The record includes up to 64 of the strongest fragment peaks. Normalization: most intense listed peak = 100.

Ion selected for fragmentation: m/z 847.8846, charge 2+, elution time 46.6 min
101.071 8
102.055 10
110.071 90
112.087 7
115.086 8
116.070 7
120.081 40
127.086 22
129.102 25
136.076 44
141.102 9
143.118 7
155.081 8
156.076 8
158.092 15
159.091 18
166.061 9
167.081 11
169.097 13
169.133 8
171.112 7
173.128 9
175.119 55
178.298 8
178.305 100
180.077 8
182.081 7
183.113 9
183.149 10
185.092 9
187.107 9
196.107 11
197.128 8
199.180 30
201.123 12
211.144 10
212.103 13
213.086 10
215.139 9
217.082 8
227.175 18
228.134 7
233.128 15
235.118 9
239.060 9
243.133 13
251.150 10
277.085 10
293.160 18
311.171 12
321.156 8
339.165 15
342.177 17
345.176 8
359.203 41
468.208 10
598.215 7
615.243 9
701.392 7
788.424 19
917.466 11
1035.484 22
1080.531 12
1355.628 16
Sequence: (-17.03)-QNLEM(+15.99)YESATGIPSR (confidence 99%)
Elemental formula: C71H111N19O27S; Precursor mass error: -4.2 ppm; Matched intensity: 30%; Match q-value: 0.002; Neutral mass: 1693.755 Da
Assignments: 175.119 [y(1)], 136.076 [imm(Y)], 359.203 [y(3)], 788.424 [y(8)], 342.177 [y(3)-NH3], 339.165 [b(3)], 158.092 [y(1)-NH3], 311.171 [a(3)], 1080.531 [y(10)], 917.466 [y(9)], 468.208 [b(4)], 102.055 [imm(E)], 615.243 [b(5)], 321.156 [b(3)-H2O], 101.071 [imm(Q)], 112.087 [imm(R-NH3)], 598.215 [b(5)-NH3], 701.392 [y(7)]

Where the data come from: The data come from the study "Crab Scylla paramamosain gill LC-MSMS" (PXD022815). Species: Scylla paramamosain. The sample was digested using trypsin. The measurements used Orbitrap Fusion Lumos as the mass spectrometer and HCD for fragmentation.